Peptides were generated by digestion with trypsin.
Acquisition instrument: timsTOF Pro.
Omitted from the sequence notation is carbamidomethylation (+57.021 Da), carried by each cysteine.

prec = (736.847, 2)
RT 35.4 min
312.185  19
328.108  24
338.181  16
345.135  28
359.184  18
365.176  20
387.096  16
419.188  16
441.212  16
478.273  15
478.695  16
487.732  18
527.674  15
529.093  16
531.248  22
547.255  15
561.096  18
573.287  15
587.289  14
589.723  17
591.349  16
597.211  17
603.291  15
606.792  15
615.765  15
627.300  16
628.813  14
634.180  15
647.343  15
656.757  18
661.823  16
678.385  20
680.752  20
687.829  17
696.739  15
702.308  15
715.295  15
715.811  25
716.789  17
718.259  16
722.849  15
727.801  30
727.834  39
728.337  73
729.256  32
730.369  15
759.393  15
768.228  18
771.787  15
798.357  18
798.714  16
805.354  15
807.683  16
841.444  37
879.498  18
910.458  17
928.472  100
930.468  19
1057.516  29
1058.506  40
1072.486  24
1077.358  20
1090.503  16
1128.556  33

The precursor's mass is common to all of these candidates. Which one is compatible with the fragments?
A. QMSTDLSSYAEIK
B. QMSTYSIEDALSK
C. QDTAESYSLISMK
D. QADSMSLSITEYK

The answer is C, QDTAESYSLISMK. Matched ions (b and y): 0 for A, 0 for B, 8 for C and 0 for D.

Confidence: 0.99
Ion assignments:
* 365.176 = y3
* 478.273 = y4
* 591.349 = y5
* 678.385 = y6
* 841.444 = y7
* 928.472 = y8
* 1057.516 = y9
* 1128.556 = y10
* 345.135 = b3
* 910.458 = y8-H2O
* 606.792 = y11-NH3²⁺
* 328.108 = b3-NH3
* 1090.503 = b10-H2O
* 727.834 = p-H2O²⁺
* 728.337 = p-NH3²⁺